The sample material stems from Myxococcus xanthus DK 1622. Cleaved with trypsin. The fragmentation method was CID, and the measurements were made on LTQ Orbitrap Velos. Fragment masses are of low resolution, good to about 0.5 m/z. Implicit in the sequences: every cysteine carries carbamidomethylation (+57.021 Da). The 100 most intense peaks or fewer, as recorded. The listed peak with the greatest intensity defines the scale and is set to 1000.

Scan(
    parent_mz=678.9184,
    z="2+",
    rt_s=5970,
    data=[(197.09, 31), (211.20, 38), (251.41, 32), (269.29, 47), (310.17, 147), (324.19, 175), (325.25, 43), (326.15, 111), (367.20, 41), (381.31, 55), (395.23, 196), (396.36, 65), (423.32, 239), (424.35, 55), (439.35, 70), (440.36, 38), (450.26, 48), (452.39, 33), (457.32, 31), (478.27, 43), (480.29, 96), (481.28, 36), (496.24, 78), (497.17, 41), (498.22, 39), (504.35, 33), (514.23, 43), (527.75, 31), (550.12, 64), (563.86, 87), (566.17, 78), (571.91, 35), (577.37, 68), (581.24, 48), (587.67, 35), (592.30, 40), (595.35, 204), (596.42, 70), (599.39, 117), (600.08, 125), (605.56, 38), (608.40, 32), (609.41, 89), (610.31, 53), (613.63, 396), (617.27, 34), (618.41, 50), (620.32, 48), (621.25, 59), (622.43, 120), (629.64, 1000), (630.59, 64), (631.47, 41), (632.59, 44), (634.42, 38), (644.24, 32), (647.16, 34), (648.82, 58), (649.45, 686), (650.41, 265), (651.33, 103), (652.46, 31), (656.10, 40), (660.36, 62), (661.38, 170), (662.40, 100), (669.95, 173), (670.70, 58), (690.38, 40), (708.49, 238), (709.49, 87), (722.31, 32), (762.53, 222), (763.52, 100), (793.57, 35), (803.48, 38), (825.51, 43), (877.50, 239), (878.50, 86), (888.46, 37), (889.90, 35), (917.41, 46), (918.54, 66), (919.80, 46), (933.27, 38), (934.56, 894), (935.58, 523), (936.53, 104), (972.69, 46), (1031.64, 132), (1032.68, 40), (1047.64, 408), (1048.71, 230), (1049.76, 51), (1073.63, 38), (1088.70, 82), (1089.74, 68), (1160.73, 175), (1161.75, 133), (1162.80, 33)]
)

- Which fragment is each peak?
  269.29 [y2 +HL], 326.15 [y3 +G], 649.45 [y6 +PLL], 762.53 [y7 +I], 877.50 [y8 +D], 934.56 [y9 +G], 1047.64 [y10 +L], 1160.73 [y11 +L], 629.64 [y12(2+) +P], 197.09 [b2 +VP], 310.17 [b3 +L], 423.32 [b4 +L], 480.29 [b5 +G], 595.35 [b6 +D], 708.49 [b7 +I], 918.54 [b9 +PL], 1031.64 [b10 +L], 1088.70 [b11 +G], 613.63 [b12(2+) +H], 577.37 [b6-H2O], 690.38 [b7-H2O], 395.23 [a4], 452.39 [a5], 669.95 [prec-H2O(2+)], 424.35 [b4 iso1], 481.28 [b5 iso1], 596.42 [b6 iso1], 650.41 [y6 iso1], 709.49 [b7 iso1], 763.52 [y7 iso1], 878.50 [y8 iso1], 935.58 [y9 iso1], 1032.68 [b10 iso1], 1048.71 [y10 iso1], 1089.74 [b11 iso1], 1161.75 [y11 iso1]

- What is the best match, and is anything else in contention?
  VPLLGDIPLLGHL
Certainty: near certain, 99%

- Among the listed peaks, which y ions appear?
  y2, y3, y6, y7, y8, y9, y10, y11 and y12.

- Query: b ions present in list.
  b2, b3, b4, b5, b6, b7, b9, b10, b11 and b12.